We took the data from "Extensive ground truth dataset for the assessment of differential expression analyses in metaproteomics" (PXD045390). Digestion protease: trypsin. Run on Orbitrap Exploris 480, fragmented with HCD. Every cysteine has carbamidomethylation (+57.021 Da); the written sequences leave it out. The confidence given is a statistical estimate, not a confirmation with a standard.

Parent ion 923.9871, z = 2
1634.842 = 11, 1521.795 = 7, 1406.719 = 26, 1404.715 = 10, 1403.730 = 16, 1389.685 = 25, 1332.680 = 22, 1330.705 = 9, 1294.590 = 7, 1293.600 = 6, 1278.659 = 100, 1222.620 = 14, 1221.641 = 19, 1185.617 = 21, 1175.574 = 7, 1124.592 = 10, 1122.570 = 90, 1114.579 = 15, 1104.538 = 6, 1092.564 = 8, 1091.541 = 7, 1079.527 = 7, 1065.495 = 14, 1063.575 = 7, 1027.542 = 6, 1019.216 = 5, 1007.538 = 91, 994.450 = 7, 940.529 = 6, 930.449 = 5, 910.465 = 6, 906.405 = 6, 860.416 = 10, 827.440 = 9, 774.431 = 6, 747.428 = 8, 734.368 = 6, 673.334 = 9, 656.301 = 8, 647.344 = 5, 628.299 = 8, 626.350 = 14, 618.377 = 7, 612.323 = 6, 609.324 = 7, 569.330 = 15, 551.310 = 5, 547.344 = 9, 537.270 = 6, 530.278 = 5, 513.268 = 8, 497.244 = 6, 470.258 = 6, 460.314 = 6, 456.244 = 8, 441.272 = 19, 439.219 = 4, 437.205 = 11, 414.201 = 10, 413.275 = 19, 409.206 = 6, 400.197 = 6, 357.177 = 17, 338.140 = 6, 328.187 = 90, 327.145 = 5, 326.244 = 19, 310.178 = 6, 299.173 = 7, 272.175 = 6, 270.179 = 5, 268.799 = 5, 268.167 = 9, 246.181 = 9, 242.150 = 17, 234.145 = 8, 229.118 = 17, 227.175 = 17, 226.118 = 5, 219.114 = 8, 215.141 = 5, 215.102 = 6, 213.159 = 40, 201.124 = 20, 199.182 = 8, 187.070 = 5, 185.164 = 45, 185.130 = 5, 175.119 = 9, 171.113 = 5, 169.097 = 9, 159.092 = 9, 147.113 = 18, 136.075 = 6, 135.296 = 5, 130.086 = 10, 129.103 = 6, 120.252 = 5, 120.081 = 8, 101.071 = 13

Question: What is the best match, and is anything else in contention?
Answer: LVDLQGVDPYEASTLVK (90%)

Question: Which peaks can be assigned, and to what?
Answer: immonium Q 101.071, y1-18 129.103, y1-17 130.086, immonium Y 136.075, y1 147.113, a2 185.164, int DL-28 201.124, b2 213.159, int VD 215.102, int TL 215.141, int DL 229.118, int LQ 242.150, y2 246.181, int LQG 299.173, b3-18 310.178, b3 328.187, int DLQ 357.177, a4 413.275, int DLQG 414.201, b4 441.272, int VDLQ 456.244, y4 460.314, y5 547.344, b5-18 551.310, b5 569.330, b6-17 609.324, y6 618.377, b6 626.350, y7 747.428, y9 1007.538, y10 1122.570, y11 1221.641, y12 1278.659, y13-17 1389.685, y13 1406.719, y15 1634.842
Probable second peptide in the scan: WGTVAFASSLDQAGPIAR (2+, m/z 923.98): y1 175.119, y8 827.440, y9 940.529, y11 1114.579, y12 1185.617, y14 1403.730